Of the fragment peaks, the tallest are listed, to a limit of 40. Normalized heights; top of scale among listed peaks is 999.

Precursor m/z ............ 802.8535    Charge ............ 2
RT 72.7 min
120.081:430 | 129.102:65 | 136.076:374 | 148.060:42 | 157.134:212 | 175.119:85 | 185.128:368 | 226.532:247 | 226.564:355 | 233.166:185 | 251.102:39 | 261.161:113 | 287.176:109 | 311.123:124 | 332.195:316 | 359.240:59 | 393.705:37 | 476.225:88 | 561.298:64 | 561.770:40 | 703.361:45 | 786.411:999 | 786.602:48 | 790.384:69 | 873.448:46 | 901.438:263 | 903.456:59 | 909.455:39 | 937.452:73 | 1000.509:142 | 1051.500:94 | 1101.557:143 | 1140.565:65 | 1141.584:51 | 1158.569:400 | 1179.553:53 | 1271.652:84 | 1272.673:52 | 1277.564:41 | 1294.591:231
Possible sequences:
* RGFDLNSFNAGDYE (99%)
PTMs: none
Monoisotopic mass: 1603.6903 Da
Precursor mass error: +1.3 ppm
Matched intensity: 27%
Bonds covered: 8 of 13
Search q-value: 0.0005
Residues whose order the peaks leave open: R1-D4, L5-S7
Peak assignments: 120.081 immonium F, 136.076 immonium Y, 148.060 y1, 311.123 y2, 476.225 b4, 561.770 b10 2+, 790.384 b7, 909.455 a8, 937.452 b8, 1051.500 b9, 1179.553 b11, 1277.564 b12-NH3, 1294.591 b12

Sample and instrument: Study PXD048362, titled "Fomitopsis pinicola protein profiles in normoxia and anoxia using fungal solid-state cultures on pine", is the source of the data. Sample: Fomitopsis pinicola. Cleaved with trypsin. The mass spectrometer was Orbitrap Exploris 480.